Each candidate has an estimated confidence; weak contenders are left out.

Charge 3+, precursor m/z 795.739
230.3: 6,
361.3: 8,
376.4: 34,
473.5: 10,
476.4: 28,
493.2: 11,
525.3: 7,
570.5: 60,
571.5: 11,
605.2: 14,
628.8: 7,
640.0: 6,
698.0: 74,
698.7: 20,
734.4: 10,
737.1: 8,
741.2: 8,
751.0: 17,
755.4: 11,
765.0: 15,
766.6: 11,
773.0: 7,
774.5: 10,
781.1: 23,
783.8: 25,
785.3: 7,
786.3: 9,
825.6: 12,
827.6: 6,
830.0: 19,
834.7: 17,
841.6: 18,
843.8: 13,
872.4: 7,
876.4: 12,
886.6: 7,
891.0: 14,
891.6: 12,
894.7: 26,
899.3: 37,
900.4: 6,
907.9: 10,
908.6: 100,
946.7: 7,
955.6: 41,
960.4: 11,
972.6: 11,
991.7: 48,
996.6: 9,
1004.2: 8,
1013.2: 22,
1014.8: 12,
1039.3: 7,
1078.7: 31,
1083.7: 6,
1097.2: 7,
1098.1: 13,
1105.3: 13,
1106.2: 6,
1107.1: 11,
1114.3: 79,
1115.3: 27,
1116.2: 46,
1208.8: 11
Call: [TMT6plex]-MDEVTADSVTLSWEPPK[TMT6plex] plus a sodium ion in place of a proton (+21.982 Da), site not determined - 0.90
Observed mass: 2384.195 Da
Peak assignments:
y1 376.4
y2 473.5
y3 570.5
y8 1208.8
y8 2+ 605.2
y10 2+ 698.0
y11 2+ 755.4
y13 2+ 841.6
y14 2+ 891.0
y15 2+ 955.6
y16 2+ 1013.2
b1 361.3
b2 476.4
b6 876.4
b7 991.7
b8 1078.7
b10 2+ 640.0
b14 2+ 908.6
y15-H2O 2+ 946.7
y16-H2O 2+ 1004.2
b16-H2O 2+ 996.6
y3 M+1 571.5

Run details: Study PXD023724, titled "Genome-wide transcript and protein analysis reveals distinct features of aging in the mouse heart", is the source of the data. Sample organism: Mus musculus. Experimental condition: strain: Diversity Outbred; material: heart; mixed in run: 10 mice of ages 6, 12 and 18 months, both sexes. The proteins had been digested by trypsin. Note that the data were acquired on Orbitrap Fusion with CID fragmentation. Fragment m/z values are accurate only to about 0.5.